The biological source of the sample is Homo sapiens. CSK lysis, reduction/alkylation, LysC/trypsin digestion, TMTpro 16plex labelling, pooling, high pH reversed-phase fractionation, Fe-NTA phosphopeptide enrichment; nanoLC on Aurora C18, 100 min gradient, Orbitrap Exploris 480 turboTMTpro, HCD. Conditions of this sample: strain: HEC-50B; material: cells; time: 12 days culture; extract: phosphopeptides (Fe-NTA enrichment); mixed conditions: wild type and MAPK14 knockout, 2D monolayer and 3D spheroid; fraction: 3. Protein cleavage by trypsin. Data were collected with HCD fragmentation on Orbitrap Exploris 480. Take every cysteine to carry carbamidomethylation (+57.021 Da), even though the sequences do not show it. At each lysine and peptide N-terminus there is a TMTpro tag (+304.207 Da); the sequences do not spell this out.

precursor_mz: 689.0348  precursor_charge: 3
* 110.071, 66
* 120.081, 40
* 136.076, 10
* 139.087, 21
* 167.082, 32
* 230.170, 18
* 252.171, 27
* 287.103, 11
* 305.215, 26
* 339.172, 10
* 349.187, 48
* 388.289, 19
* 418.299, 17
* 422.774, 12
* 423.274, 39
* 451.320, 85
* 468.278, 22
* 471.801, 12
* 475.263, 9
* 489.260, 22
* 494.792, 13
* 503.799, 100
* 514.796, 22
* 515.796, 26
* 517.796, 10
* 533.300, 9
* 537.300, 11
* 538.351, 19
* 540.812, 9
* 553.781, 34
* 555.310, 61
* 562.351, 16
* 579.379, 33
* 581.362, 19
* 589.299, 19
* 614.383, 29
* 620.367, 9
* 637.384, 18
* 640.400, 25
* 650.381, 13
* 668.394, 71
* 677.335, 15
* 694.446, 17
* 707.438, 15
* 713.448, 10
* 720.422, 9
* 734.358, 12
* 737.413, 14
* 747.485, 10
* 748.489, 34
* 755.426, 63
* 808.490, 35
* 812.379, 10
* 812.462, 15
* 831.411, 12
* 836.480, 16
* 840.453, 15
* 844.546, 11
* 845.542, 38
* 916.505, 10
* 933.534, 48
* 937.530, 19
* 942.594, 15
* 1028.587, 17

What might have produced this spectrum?
YSISLS[+79.9663]PPEQQK (confidence 0.99)

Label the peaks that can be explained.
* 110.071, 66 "?"
* 120.081, 40 "?"
* 136.076, 10 "imm Y"
* 139.087, 21 "?"
* 167.082, 32 "?"
* 230.170, 18 "?"
* 252.171, 27 "?"
* 287.103, 11 "?"
* 305.215, 26 "tag ion"
* 339.172, 10 "?"
* 349.187, 48 "?"
* 388.289, 19 "?"
* 418.299, 17 "?"
* 422.774, 12 "?"
* 423.274, 39 "?"
* 451.320, 85 "y1"
* 468.278, 22 "b1"
* 471.801, 12 "?"
* 475.263, 9 "?"
* 489.260, 22 "?"
* 494.792, 13 "?"
* 503.799, 100 "?"
* 514.796, 22 "?"
* 515.796, 26 "y6²⁺"
* 517.796, 10 "?"
* 533.300, 9 "?"
* 537.300, 11 "b2-H2O"
* 538.351, 19 "?"
* 540.812, 9 "?"
* 553.781, 34 "?"
* 555.310, 61 "b2"
* 562.351, 16 "y2-NH3"
* 579.379, 33 "y2"
* 581.362, 19 "?"
* 589.299, 19 "?"
* 614.383, 29 "?"
* 620.367, 9 "?"
* 637.384, 18 "?"
* 640.400, 25 "a3"
* 650.381, 13 "b3-H2O"
* 668.394, 71 "b3"
* 677.335, 15 "?"
* 694.446, 17 "?"
* 707.438, 15 "y3"
* 713.448, 10 "?"
* 720.422, 9 "?"
* 734.358, 12 "?"
* 737.413, 14 "b4-H2O"
* 747.485, 10 "?"
* 748.489, 34 "?"
* 755.426, 63 "b4"
* 808.490, 35 "?"
* 812.379, 10 "?"
* 812.462, 15 "?"
* 831.411, 12 "?"
* 836.480, 16 "y4"
* 840.453, 15 "?"
* 844.546, 11 "?"
* 845.542, 38 "?"
* 916.505, 10 "y5-NH3"
* 933.534, 48 "y5"
* 937.530, 19 "b6-H3PO4"
* 942.594, 15 "?"
* 1028.587, 17 "?"

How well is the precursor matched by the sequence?
With a calculated m/z of 689.0336, the error comes to +1.7 ppm.

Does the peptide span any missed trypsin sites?
It has none.

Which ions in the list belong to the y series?
y1, y2, y3, y4, y5 and y6.